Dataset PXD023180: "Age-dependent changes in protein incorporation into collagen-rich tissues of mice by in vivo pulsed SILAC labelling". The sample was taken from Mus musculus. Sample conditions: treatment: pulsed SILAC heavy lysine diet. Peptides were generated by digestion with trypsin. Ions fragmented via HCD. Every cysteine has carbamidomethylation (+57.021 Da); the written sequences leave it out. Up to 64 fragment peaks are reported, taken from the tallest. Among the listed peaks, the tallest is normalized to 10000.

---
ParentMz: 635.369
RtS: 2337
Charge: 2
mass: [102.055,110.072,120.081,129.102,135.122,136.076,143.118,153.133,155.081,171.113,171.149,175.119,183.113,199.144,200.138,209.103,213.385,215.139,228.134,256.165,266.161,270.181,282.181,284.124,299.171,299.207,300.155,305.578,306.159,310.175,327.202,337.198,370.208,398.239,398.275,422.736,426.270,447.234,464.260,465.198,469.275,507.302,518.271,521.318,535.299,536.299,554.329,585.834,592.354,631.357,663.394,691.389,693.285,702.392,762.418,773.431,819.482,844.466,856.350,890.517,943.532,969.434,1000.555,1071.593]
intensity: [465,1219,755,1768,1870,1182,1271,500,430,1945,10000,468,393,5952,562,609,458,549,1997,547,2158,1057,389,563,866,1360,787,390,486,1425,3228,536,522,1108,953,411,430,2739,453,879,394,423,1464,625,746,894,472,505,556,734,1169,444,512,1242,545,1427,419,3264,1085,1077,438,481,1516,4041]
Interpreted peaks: {"y2": 310.175, "y3": 447.234, "y4": 518.271, "y5": 631.357, "y6": 702.392, "y7": 773.431, "y8": 844.466, "y8++": 422.736, "y9": 943.532, "y10": 1000.555, "y11": 1071.593, "y11++": 536.299, "y12++": 585.834, "b2": 199.144, "b3": 270.181, "b4": 327.202, "b5": 426.270, "a2": 171.149, "a4": 299.207, "a5": 398.275, "int VA-CO": 143.118, "int VA": 171.113, "int AH": 209.103, "int VAG": 228.134, "int AAL": 256.165, "int HK": 266.161, "int AGVA": 299.171, "int AHK": 337.198, "immonium H": 110.072, "immonium Y": 136.076}
Candidates:
#1 VVAGVAAALAHKY (near certain, 99%)
Modified residues: none
Formula: C59H96N16O15
Matched intensity: 71%
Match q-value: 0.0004